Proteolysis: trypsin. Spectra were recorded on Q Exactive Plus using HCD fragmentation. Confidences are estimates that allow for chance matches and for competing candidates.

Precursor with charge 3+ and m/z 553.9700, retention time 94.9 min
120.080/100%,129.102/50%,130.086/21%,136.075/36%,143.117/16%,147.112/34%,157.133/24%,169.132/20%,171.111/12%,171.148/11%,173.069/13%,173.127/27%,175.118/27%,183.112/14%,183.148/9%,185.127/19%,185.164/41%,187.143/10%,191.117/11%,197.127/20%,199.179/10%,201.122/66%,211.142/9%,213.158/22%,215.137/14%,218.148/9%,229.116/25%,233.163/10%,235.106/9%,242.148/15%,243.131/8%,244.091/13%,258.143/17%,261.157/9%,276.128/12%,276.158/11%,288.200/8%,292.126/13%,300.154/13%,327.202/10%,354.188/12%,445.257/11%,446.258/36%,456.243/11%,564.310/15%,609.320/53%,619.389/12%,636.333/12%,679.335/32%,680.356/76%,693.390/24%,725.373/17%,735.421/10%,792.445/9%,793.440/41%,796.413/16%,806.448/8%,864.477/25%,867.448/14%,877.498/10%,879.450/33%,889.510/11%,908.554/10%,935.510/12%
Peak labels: none
Proposed peptide: no reliable match